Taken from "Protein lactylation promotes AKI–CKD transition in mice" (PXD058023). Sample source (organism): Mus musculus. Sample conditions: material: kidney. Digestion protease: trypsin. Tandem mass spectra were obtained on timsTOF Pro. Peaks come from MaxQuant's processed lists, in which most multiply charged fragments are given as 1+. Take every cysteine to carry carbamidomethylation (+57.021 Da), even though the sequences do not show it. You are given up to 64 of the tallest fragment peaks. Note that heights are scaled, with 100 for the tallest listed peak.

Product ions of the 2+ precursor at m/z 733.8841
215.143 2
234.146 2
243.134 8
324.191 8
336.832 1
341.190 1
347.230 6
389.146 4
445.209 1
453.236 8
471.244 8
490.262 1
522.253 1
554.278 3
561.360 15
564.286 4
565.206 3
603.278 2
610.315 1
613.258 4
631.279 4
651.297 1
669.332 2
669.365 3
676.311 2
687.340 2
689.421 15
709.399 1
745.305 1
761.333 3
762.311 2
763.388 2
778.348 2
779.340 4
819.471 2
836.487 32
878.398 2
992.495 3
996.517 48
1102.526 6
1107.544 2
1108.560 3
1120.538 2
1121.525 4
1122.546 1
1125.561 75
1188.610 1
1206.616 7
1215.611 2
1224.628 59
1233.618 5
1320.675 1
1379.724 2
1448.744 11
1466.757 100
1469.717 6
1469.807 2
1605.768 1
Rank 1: ELVECFQK[+86.0368]ISK 0.90
Modified residues: hydroxyisobutyrylation on K8 | Elemental formula: C65H107N15O21S | Precursor mass error: +3.4 ppm | Share of listed intensity explained: 86% | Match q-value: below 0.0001 | From protein: Delta(3,5)-Delta(2,4)-dienoyl-CoA isomerase, mitochondrial (Ech1, O35459) | Position in protein: 87-97 | Observed mass: 1465.754 Da | Order not shown by the fragments: S10-K11
Annotation:
| m/z | ion |
|---|---|
| 234.146 | y2 |
| 347.230 | y3 |
| 561.360 | y4 |
| 689.421 | y5 |
| 836.487 | y6 |
| 996.517 | y7 |
| 1125.561 | y8 |
| 1224.628 | y9 |
| 669.365 | y10²⁺ |
| 243.134 | b2 |
| 471.244 | b4 |
| 631.279 | b5 |
| 778.348 | b6 |
| 1120.538 | b8 |
| 1233.618 | b9 |
| 819.471 | y6-NH3 |
| 1107.544 | y8-H2O |
| 554.278 | y8-H2O²⁺ |
| 1206.616 | y9-H2O |
| 324.191 | b3-H2O |
| 453.236 | b4-H2O |
| 613.258 | b5-H2O |
| 1102.526 | b8-H2O |
| 1215.611 | b9-H2O |
| 215.143 | a2 |
| 603.278 | a5 |
| 1466.757 | parent |
| 565.206 | internal ECFQ |